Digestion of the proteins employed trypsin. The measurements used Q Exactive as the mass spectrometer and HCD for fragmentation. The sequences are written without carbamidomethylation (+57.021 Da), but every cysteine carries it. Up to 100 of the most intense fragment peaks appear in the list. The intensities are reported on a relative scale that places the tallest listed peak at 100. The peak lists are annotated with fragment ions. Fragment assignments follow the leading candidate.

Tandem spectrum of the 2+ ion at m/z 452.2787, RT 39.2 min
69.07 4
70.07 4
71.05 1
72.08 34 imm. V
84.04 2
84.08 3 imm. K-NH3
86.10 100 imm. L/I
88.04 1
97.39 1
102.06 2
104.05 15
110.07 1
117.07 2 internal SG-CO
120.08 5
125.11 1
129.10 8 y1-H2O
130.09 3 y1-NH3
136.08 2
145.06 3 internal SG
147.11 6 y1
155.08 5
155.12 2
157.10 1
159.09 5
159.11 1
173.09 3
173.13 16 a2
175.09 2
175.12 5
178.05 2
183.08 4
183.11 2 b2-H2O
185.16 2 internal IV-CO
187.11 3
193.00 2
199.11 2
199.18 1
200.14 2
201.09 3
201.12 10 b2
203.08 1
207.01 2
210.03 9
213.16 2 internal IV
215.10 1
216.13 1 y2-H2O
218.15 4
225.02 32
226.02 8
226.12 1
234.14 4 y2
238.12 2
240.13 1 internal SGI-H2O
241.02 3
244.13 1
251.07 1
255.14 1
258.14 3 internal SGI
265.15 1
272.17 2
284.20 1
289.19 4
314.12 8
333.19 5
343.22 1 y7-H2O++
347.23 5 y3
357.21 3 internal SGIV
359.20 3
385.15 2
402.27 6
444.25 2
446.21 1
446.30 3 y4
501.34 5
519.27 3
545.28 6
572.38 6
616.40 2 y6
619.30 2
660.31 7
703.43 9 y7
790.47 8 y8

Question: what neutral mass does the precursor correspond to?
Neutral mass = 2 × (m/z − 1.00728) = 902.543 Da.

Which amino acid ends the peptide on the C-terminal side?
Lysine, written K.

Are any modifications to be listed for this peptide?
No, none to report.

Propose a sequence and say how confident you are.
ISSGIVLSK - very strong